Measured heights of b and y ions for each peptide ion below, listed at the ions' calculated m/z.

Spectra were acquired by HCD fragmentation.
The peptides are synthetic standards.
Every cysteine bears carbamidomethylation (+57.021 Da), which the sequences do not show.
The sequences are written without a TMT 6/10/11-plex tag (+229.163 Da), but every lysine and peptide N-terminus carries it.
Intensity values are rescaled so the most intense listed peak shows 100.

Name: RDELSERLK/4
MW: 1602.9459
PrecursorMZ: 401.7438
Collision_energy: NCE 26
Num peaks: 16
193.64 9 b1++
245.18 4 y2++
251.15 59 b2++
315.67 37 b3++
323.23 26 y3++
372.22 7 b4++
372.54 49 b7+++
376.28 65 y1
387.76 7 y4++
410.23 7 b8+++
415.73 13 b5++
431.27 100 y5++
480.25 34 b6++
487.81 65 y6++
489.36 28 y2
552.33 66 y7++

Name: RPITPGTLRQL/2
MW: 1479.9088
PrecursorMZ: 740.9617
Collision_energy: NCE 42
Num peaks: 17
132.10 7 y1
260.16 4 y2
386.27 100 b1
416.26 10 y3
426.27 5 b6++
476.79 15 b7++
529.35 6 y4
533.33 6 b8++
596.41 6 b3
611.39 29 b9++
675.41 7 b10++
784.47 21 y7
851.53 4 b6
885.52 10 y8
952.58 12 b7
1065.66 6 b8
1095.65 82 y10

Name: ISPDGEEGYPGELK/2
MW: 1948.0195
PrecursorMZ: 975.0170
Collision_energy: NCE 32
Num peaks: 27
343.25 50 b1
376.28 41 y1
430.29 53 b2
489.36 28 y2
618.40 5 y3
642.37 74 b4
675.42 5 y4
699.39 4 b5
760.38 6 y12++
772.48 100 y5
803.89 6 y13++
828.43 13 b6
935.54 10 y6
957.47 17 b7
992.56 24 y7
1014.49 15 b8
1121.60 11 y8
1177.56 35 b9
1250.65 3 y9
1274.61 1 b10
1307.67 47 y10
1331.63 2 b11
1422.69 6 y11
1460.67 11 b12
1519.75 21 y12
1573.76 6 b13
1606.78 17 y13

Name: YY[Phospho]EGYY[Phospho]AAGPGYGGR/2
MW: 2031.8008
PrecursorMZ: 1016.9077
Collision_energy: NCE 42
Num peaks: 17
175.12 71 y1
232.14 21 y2
289.16 40 y3
393.23 100 b1
452.23 23 y4
509.25 15 y5
606.30 55 y6
636.26 40 b2
663.32 55 y7
734.36 27 y8
765.31 32 b3
805.40 31 y9
822.33 37 b4
985.39 47 b5
1048.42 9 y10
1228.42 14 b6
1268.51 11 y12

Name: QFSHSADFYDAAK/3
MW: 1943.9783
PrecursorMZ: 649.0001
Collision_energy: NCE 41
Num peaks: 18
120.08 67 Imm-F
358.23 37 b1
365.20 63 b4++
376.28 64 y1
408.71 56 b5++
444.23 12 b6++
447.31 43 y2
501.75 100 b7++
505.30 38 b2
518.35 56 y3
592.33 76 b3
633.38 43 y4
714.33 2 b10++
729.39 8 b4
816.42 2 b5
1002.48 4 b7
1058.54 3 y7
1129.57 2 y8

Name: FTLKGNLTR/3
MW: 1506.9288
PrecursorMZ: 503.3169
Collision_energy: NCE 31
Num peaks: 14
175.12 79 y1
276.17 4 y2
377.24 12 b1
389.25 3 y3
459.29 4 y6++
474.82 26 b4++
478.29 9 b2
515.83 10 y7++
560.35 87 b6++
566.36 37 y8++
591.37 4 b3
616.89 72 b7++
667.42 100 b8++
1131.70 2 y8